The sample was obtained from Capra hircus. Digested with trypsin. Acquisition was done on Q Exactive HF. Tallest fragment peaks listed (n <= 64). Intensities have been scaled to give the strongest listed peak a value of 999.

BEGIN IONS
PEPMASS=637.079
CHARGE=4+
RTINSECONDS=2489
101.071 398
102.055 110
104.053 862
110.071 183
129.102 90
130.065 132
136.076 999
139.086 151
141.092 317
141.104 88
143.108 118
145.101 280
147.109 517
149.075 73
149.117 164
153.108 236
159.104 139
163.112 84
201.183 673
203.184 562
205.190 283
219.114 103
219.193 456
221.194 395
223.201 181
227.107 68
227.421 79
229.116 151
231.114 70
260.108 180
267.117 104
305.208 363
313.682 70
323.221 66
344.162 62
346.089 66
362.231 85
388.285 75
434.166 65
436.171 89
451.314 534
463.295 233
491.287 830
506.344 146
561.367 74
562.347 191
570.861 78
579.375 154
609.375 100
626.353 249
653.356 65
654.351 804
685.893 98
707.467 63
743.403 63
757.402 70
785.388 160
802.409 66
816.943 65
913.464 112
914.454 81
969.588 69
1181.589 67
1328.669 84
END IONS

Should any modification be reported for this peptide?
Yes. The peptide carries the following: an iTRAQ 8-plex tag on the N-terminus, an iTRAQ 8-plex tag on K10 and an iTRAQ 8-plex tag on K12.

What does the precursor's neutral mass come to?
2544.287 Da, i.e. (m/z − 1.00728) × 4.

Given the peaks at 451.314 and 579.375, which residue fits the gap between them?
The difference is 128.061, which corresponds to glutamine (Q), residue mass 128.059.

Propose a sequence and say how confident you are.
[iTRAQ8plex]-WYMQFDDDEK[iTRAQ8plex]QK[iTRAQ8plex] (0.99)

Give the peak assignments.
101.071  immonium Q
102.055  immonium E
104.053  immonium M
136.076  immonium Y
346.089  DDD internal
451.314  y1
463.295  a1
491.287  b1
506.344  y3^2
561.367  y2-18
562.347  y2-17
570.861  y4^2
579.375  y2
626.353  a2
654.351  b2
685.893  y6^2
743.403  y7^2
757.402  a3
785.388  b3
816.943  y8^2
913.464  b4